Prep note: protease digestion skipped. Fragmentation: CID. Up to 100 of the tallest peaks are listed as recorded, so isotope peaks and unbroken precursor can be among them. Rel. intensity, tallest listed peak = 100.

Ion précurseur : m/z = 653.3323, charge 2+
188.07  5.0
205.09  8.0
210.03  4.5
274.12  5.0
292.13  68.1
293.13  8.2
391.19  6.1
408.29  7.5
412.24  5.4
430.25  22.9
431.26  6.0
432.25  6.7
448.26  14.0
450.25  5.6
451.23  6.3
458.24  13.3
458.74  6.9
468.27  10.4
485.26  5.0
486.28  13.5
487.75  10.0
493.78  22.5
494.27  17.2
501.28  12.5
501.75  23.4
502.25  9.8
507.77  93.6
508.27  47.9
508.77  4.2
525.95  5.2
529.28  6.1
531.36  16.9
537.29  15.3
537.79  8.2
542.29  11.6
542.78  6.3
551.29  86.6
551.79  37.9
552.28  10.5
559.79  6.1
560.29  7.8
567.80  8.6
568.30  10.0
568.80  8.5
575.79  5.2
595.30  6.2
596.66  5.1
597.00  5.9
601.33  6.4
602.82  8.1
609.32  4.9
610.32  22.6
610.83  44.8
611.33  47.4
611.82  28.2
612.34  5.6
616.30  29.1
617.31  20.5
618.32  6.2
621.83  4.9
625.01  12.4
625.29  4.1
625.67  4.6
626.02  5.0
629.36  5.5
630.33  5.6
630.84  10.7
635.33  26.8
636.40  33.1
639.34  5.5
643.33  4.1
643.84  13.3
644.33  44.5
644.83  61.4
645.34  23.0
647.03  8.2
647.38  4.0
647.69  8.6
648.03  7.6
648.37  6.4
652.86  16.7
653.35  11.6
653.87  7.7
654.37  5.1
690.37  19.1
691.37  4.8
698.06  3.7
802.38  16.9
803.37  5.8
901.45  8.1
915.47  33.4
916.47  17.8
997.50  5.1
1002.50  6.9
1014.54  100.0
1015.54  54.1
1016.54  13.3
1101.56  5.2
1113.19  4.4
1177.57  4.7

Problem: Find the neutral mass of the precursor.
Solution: 1304.650 Da, calculated as (m/z − 1.00728) × 2.

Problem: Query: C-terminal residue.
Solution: Tryptophan (W)

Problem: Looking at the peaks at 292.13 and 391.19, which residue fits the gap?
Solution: A residue mass of 99.07, that of valine (V), matches the observed gap of 99.06.

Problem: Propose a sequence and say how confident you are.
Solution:
* KTRDDWLVSW [99%]

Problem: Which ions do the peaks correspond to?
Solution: y2-H2O+ at 274.12; y2+ at 292.13; y2+ iso1 at 293.13; y3+ at 391.19; b7++ at 458.24; y4-H2O+ at 486.28; b4+ at 501.28; b8++ at 507.77; b8++ iso1 at 508.27; b8++ iso2 at 508.77; b9-H2O++ at 542.29; b9-NH3++ at 542.78; b9++ at 551.29; b9++ iso1 at 551.79; b5+ at 616.30; prec-H2O++ at 644.33; prec-H2O++ iso1 at 644.83; prec-H2O++ iso2 at 645.34; y5+ at 690.37; y5+ iso1 at 691.37; b6+ at 802.38; b7+ at 915.47; b7+ iso1 at 916.47; b8-NH3+ at 997.50; b8+ at 1014.54; b8+ iso1 at 1015.54; b8+ iso2 at 1016.54; b9+ at 1101.56; y9+ at 1177.57

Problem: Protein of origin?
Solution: DNA-dependent protein kinase catalytic subunit (PRKDC, P78527), residues 3267 to 3276.

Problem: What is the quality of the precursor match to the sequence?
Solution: The computed m/z is 653.3329; the error is therefore -1.0 ppm.

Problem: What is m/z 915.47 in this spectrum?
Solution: Identity of m/z 915.47: b7+ - the first 7 residues (KTRDDWL), charge 1+.

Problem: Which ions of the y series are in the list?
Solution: y2, y3, y5 and y9.